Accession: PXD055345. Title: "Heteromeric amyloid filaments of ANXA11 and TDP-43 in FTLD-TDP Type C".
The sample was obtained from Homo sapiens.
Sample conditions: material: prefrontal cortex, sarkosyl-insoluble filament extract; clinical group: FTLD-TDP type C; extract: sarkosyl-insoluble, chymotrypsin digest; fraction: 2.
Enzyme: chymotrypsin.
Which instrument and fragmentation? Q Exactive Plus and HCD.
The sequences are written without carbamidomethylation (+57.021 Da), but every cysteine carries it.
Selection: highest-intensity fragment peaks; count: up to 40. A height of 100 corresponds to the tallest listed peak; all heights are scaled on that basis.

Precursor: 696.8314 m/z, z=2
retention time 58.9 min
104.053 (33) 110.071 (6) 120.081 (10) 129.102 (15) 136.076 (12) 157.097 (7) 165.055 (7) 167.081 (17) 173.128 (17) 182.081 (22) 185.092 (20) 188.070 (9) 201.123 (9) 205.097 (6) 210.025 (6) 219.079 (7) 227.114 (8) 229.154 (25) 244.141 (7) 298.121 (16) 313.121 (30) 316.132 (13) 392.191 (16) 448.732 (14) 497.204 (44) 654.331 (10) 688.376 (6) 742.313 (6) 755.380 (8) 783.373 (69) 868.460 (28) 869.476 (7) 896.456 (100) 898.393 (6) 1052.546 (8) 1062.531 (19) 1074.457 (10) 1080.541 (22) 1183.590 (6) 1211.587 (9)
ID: SRPNAQELPSMY
Chance of being right: 0.99
Next best: -
From protein: Prohibitin-2 (PHB2, Q99623) | Residues: 110-121 | Organism: Homo sapiens | Stretches of unproven order: S1-R2, P3-Q6, P9-S10
Identified fragments:
- Imm-M, 104.05
- Imm-Y, 136.08
- int(PS-CO), 157.10
- int(PS-H2O), 167.08
- y1+, 182.08
- int(PS), 185.09
- int(SM), 219.08
- b2-NH3+, 227.11
- b2+, 244.14
- int(PSM-H2O), 298.12
- y2+, 313.12
- int(PSM), 316.13
- b7++, 392.19
- b8++, 448.73
- y4+, 497.20
- b6+, 654.33
- a7+, 755.38
- b7+, 783.37
- a8+, 868.46
- b8+, 896.46
- a10+, 1052.55
- b10-H2O+, 1062.53
- b10+, 1080.54
- a11+, 1183.59
- b11+, 1211.59